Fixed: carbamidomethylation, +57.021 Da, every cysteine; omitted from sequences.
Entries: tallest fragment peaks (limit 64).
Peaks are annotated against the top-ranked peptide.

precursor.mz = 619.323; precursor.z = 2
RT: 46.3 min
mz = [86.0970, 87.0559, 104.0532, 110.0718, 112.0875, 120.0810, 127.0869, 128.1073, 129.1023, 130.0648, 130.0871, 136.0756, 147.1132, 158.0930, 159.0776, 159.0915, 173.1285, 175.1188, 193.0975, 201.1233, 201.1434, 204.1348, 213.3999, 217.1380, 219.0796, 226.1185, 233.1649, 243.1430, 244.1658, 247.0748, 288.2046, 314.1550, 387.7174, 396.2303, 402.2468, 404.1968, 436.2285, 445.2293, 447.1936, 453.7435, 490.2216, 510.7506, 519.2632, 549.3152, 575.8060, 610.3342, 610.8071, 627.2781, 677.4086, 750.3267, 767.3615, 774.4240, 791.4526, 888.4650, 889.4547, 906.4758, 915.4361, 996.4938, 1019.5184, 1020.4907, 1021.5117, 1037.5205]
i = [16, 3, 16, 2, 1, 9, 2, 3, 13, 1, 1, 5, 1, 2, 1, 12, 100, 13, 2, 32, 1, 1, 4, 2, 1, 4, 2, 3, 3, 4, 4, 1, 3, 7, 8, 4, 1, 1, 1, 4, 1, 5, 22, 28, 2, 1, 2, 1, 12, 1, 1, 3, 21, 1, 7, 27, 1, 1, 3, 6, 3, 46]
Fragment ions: 175.1188 is y1, 288.2046 is y2, 402.2468 is y3, 549.3152 is y4, 677.4086 is y5, 791.4526 is y6, 396.2303 is y6++, 906.4758 is y7, 453.7435 is y7++, 1037.5205 is y8, 519.2632 is y8++, 575.8060 is y9++, 201.1233 is b2, 447.1936 is b4, 158.0930 is y1-NH3, 774.4240 is y6-NH3, 387.7174 is y6-NH3++, 888.4650 is y7-H2O, 889.4547 is y7-NH3, 445.2293 is y7-NH3++, 1019.5184 is y8-H2O, 1020.4907 is y8-NH3, 510.7506 is y8-NH3++, 314.1550 is b3-H2O, 173.1285 is a2, 610.8071 is prec-NH3++, 219.0796 is int(MD-CO), 243.1430 is int(NK), 247.0748 is int(MD), 86.0970 is Imm-L/I, 87.0559 is Imm-N, 104.0532 is Imm-M, 112.0875 is Imm-R-NH3, 120.0810 is Imm-F
Top candidate: SIMDNKFNIR 99%
Modified residues: none
Elemental formula: C53H88N16O16S
Calculated monoisotopic mass: 1236.6285 Da
Intensity explained: 84%
Backbone bonds with an ion: 9 of 9
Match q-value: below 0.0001
Source protein: Tr-type G domain-containing protein (DPMN_107685, A0A9D4K7C8)
Location: 11-20
Residues whose order the peaks leave open: none

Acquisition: Material from Dreissena polymorpha was analysed. Protein cleavage by trypsin. Analysis was carried out on Q Exactive.